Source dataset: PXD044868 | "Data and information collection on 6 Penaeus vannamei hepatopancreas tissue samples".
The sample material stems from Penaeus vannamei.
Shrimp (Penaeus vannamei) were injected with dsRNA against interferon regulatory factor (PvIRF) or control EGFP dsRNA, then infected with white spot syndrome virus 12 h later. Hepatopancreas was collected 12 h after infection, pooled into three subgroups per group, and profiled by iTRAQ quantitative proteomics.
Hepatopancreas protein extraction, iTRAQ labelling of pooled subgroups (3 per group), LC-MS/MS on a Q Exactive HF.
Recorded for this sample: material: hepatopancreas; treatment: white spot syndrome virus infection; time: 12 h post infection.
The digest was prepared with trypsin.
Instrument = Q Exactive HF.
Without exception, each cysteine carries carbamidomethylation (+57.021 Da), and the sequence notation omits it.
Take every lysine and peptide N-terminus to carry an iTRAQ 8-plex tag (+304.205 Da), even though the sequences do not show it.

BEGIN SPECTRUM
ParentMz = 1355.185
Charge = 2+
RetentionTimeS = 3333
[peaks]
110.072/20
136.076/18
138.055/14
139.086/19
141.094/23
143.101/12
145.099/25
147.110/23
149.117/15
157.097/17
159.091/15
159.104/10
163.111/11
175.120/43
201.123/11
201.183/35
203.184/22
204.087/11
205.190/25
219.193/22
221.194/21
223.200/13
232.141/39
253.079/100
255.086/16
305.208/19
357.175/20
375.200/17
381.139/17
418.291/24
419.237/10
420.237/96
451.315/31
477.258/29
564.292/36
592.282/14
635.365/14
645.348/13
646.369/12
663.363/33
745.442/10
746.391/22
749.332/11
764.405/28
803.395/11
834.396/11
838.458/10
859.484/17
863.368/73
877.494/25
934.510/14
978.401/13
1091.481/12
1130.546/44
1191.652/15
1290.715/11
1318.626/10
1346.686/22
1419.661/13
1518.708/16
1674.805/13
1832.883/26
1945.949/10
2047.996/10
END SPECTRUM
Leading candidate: DGSVTLGTGVVTNILDNMNEAER - 0.99
Modifications: only the fixed ones
Protein match: Elongation factor Tu (C7M84_023238, A0A3R7QM95)
Residues: 426-448
Taxon: Penaeus vannamei
Observed mass: 2708.355 Da
Peak assignments: {"420.237": "b1", "863.368": "y7", "175.120": "y1", "564.292": "b3", "663.363": "b4", "477.258": "b2", "764.405": "b5", "1832.883": "y17", "877.494": "b6", "1346.686": "prec-NH3++", "746.391": "b5-H2O", "859.484": "b6-H2O", "375.200": "y3", "157.097": "GV internal", "1518.708": "y13", "1191.652": "b10", "934.510": "b7", "635.365": "a4", "1419.661": "y12", "978.401": "y8", "1674.805": "y15", "645.348": "b4-H2O", "1091.481": "y9", "201.123": "VT internal", "749.332": "y6", "1290.715": "b11", "1945.949": "y18", "1318.626": "y11"}